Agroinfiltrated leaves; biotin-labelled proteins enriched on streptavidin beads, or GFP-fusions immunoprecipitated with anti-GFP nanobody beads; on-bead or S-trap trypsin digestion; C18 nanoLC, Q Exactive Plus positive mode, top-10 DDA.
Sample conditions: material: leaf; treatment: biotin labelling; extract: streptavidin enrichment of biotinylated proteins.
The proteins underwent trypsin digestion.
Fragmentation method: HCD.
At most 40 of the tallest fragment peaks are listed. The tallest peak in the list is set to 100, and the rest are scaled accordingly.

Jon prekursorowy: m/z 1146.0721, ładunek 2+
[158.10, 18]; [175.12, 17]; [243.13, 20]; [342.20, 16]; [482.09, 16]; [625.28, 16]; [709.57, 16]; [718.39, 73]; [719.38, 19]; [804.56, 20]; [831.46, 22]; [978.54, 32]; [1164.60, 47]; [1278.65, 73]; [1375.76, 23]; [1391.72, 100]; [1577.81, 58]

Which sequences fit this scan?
{"ELVADDAWLNGEFISTVQQR": "very strong"}

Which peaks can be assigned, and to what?
y12: 1391.72
y6: 718.39
y11: 1278.65
y13: 1577.81
y10: 1164.60
y8: 978.54
y7: 831.46
b2: 243.13
y1: 175.12
b3: 342.20
b6-H2O: 625.28

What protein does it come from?
Malate dehydrogenase (MD1, Q9FSF0, Nicotiana tabacum), residues 212 to 231; the same sequence is also encoded elsewhere (other genes: 1).